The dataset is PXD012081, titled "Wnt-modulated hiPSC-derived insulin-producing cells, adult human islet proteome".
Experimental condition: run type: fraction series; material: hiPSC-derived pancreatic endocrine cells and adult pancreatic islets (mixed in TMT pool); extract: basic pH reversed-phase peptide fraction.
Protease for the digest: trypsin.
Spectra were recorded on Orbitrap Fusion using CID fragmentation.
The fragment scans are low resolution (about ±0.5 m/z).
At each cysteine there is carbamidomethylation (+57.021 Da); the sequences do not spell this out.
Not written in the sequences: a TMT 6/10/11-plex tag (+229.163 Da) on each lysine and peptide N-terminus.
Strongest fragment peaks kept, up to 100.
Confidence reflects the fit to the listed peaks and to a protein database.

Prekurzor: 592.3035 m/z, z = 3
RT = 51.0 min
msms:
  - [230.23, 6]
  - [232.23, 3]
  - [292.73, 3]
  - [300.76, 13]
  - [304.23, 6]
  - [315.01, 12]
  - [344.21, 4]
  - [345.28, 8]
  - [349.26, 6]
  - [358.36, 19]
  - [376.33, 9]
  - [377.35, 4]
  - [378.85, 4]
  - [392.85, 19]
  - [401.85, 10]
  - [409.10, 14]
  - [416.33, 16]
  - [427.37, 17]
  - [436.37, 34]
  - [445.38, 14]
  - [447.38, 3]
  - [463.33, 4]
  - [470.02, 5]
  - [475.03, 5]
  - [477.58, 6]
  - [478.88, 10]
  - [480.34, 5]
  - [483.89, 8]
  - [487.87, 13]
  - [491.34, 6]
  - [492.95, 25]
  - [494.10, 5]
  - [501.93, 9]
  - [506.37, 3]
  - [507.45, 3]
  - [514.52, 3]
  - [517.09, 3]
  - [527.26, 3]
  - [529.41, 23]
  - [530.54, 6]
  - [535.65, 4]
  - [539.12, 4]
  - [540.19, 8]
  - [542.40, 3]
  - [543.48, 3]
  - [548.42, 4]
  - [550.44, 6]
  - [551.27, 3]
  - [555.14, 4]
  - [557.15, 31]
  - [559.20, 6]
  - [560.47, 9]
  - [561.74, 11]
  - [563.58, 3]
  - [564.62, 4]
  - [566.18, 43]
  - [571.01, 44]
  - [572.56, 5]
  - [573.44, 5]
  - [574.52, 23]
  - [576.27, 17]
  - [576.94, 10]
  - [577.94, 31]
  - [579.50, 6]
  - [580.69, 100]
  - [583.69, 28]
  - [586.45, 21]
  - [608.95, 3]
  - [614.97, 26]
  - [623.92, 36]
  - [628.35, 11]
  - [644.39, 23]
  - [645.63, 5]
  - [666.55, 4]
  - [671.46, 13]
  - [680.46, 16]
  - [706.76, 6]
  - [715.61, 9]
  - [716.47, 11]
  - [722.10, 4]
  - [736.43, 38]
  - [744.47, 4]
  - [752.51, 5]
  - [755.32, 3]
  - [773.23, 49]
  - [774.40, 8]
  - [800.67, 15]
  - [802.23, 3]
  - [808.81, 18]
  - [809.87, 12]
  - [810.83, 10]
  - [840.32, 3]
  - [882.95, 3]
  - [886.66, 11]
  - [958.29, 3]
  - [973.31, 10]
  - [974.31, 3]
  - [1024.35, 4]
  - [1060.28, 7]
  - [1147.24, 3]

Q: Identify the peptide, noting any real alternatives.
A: CTHSSSIEDLALGR, 99%

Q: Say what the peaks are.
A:
232.23  y2
315.01  b3^2+
345.28  y3
358.36  b4^2+
401.85  b5^2+
416.33  y4
445.38  b6^2+
463.33  a2
491.34  b2
492.95  b7-H2O^2+
501.93  b7^2+
529.41  y5
530.54  y5 isotope
566.18  b8^2+
574.52  y11^2+
586.45  parent-H2O^3+
614.97  b9-H2O^2+
623.92  b9^2+
628.35  b3
644.39  y6
671.46  b10-H2O^2+
680.46  b10^2+
773.23  y7
774.40  y7 isotope
886.66  y8

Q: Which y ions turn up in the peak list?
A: y2, y3, y4, y5, y6, y7, y8 and y11.

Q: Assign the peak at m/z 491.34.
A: The signal at m/z 491.34 is annotated b2: the first 2 residues (CT), charge 1+.

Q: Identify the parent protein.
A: Glycoprotein-N-acetylgalactosamine 3-beta-galactosyltransferase 1 (C1GALT1, Q9NS00), residues 232 to 245.

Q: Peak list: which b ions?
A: b2, b3, b4, b5, b6, b7, b8, b9 and b10.